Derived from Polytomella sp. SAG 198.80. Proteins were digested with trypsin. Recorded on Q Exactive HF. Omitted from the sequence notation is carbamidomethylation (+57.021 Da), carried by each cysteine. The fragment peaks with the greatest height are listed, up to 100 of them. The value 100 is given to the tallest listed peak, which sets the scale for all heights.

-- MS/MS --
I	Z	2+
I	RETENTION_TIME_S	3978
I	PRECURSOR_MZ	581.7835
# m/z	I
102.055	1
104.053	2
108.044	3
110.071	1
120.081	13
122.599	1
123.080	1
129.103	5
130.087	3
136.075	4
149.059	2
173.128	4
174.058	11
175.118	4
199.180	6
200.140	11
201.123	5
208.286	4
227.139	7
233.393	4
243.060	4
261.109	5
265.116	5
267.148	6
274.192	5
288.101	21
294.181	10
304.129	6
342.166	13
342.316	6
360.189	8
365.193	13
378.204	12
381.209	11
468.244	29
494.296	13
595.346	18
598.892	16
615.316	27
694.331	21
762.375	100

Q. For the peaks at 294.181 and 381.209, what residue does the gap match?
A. The observed gap, 87.028, agrees with the residue mass of serine (S), 87.032.

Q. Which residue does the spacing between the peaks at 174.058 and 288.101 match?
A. Gap of 114.043 observed, consistent with residue mass 114.043 for asparagine (N).

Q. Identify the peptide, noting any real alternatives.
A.
* [+42.0106]-MNIFFSSFK: 99%

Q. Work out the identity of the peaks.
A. {"imm. M": 104.053, "imm. F": 120.081, "y1-H2O": 129.103, "y1-NH3": 130.087, "b1": 174.058, "b2": 288.101, "y2": 294.181, "y3": 381.209, "y4": 468.244, "y5": 615.316, "y6": 762.375}